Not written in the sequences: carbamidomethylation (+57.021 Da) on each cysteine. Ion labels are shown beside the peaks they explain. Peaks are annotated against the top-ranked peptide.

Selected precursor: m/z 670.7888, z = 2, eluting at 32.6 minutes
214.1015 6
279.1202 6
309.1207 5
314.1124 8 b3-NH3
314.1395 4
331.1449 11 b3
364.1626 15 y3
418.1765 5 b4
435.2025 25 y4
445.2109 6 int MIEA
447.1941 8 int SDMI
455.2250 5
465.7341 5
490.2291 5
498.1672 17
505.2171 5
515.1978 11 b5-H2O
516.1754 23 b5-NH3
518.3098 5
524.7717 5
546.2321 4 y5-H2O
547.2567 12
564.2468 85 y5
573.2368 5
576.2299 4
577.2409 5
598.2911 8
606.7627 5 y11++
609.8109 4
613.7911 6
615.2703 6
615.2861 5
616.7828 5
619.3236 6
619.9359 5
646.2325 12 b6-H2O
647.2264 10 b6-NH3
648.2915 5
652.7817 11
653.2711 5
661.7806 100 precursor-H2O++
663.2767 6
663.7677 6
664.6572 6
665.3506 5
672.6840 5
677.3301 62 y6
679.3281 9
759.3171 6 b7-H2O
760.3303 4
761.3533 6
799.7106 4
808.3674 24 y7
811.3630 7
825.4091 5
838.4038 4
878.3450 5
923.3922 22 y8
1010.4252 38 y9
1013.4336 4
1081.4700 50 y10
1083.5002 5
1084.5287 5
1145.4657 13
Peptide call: QMASDMIEACGK (prob. 99%)
Formula: C52H89N15O20S3 | Calculated monoisotopic mass: 1339.5570 Da | Precursor error: +4.5 ppm | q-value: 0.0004 | Residues the ladder does not order: C10-K12

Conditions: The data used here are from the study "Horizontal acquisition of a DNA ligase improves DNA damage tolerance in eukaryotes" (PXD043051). Material from Adineta vaga was analysed. Enzymatic digestion was performed using trypsin. Tandem mass spectra were obtained on timsTOF Pro.